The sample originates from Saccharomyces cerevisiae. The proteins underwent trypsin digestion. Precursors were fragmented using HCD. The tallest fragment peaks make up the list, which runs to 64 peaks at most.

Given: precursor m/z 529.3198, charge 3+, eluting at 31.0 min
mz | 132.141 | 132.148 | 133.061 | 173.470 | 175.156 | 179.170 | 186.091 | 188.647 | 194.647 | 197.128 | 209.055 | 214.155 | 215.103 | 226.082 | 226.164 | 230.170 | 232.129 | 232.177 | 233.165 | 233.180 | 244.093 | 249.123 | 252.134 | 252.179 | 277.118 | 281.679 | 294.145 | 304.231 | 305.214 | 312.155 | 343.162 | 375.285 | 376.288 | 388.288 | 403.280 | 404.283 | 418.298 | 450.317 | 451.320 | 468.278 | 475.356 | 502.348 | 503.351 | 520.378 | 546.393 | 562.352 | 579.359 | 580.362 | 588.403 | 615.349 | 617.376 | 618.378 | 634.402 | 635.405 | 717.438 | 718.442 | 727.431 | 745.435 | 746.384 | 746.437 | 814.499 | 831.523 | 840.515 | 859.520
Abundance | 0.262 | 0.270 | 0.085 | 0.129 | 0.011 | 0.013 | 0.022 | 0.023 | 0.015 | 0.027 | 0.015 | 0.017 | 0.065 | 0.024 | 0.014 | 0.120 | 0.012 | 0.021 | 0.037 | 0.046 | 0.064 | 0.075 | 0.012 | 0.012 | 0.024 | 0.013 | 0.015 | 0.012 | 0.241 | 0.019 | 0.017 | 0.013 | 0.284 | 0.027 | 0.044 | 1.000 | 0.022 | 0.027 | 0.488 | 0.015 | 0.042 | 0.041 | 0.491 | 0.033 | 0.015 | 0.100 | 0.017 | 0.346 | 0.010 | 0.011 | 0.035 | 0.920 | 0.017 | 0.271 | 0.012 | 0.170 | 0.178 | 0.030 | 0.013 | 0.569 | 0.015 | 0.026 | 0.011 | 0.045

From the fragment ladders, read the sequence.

Precursor (3+) at m/z 529.3198: neutral mass 1584.938 Da.

For the y series, read from the C-terminus and start from water plus a proton (19.018):
y1 451.320: +432.302 = K(+304.21)
y2 580.362: +129.042 = E
y3 727.431: +147.069 = F
y4 840.515: +113.084 = L/I
Spacing between the final y ion and MH+: 745.43 = unidentified residues

b series from the N-terminal end, starting value H+ (1.007):
b1 404.283: +403.276 = V with the terminal +304.21
b2 503.351: +99.068 = V
b3 618.378: +115.027 = D
b4 746.437: +128.059 = Q
b5 859.520: +113.083 = L/I
Delta mass, final b ion to full peptide (MH+ minus water): 708.41 = unidentified residues

Result: [+304.2054]-VVDQLFEK[+304.2054], 1584.934 Da (calculated). The steps do not tell L from I, so the letters chosen there are not shown by the ladders.

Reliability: 99%
Peak identities: 215.103 int(VD) | 226.164 y1++ | 244.093 int(DQ) | 249.123 int(FE-CO) | 277.118 int(FE) | 281.679 y2-H2O++ | 305.214 intact tag | 343.162 int(VDQ) | 376.288 a1 | 404.283 b1 | 451.320 y1 | 475.356 a2 | 503.351 b2 | 562.352 y2-H2O | 580.362 y2 | 618.378 b3 | 718.442 a4 | 727.431 y3 | 746.437 b4 | 831.523 a5 | 840.515 y4 | 859.520 b5